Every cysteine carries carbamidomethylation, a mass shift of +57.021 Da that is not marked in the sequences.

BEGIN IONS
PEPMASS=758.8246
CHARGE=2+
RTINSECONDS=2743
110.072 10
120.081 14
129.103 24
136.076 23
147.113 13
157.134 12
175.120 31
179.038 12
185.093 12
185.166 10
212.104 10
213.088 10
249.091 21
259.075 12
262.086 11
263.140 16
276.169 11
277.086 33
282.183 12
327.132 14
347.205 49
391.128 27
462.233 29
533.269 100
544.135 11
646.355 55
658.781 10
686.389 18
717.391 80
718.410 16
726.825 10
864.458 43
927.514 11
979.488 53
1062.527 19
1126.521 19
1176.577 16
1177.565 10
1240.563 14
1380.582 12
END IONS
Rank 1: M(ox)ENM(ox)DFAIADATR
Assignment confidence: firm, 99%
PTMs: oxidation on M1 and oxidation on M4
Error: +0.8 ppm
Backbone bonds with an ion: 11 of 12
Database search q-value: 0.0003
Neutral mass: 1515.635 Da
Fragment matches: imm(F) = 120.081, y1 = 175.120, b2-CH4SO = 213.088, a2 = 249.091, b2-H2O = 259.075, internal NM(ox) = 262.086, y2 = 276.169, b2 = 277.086, b3-CH4SO = 327.132, y3 = 347.205, b3 = 391.128, y4 = 462.233, y5 = 533.269, y6 = 646.355, y7 = 717.391, parent-CH4SO^2+ = 726.825, y8 = 864.458, y9 = 979.488, y10-CH4SO = 1062.527, y10 = 1126.521, y11 = 1240.563

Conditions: Peptides were generated by digestion with trypsin. Run on Q Exactive, fragmented with HCD.